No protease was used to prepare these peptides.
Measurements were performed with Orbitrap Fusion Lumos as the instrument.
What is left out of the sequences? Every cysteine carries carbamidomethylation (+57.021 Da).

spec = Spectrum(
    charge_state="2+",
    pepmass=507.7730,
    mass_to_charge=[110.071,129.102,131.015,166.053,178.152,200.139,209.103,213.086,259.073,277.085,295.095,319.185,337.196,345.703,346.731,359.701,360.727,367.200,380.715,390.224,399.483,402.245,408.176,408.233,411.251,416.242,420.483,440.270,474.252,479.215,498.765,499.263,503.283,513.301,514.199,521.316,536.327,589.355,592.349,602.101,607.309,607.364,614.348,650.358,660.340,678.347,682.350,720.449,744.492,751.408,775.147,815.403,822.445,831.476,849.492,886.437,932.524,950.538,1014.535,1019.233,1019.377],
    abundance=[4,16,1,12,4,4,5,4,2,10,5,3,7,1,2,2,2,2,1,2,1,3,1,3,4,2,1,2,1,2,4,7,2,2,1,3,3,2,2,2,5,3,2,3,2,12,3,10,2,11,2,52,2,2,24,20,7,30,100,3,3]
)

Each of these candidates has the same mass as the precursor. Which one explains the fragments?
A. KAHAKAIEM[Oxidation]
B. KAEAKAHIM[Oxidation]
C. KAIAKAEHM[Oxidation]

KAHAKAIEM[Oxidation] (A).

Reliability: 0.99
Peaks accounted for:
  166.053 y(1)
  295.095 y(2)
  408.176 y(3)
  479.215 y(4)
  607.309 y(5)
  678.347 y(6)
  815.403 y(7)
  886.437 y(8)
  200.139 b(2)
  337.196 b(3)
  408.233 b(4)
  536.327 b(5)
  607.364 b(6)
  720.449 b(7)
  360.727 b(7)²⁺
  849.492 b(8)
  277.085 y(2)-H2O
  614.348 y(6)-CH4SO
  660.340 y(6)-H2O
  751.408 y(7)-CH4SO
  822.445 y(8)-CH4SO
  319.185 b(3)-H2O
  390.224 b(4)-H2O
  589.355 b(6)-H2O
  831.476 b(8)-H2O
  416.242 b(8)-H2O²⁺
  498.765 precursor-H2O²⁺
  499.263 precursor-NH3²⁺
  1014.535 precursor
  209.103 internal-AH
  110.071 H immonium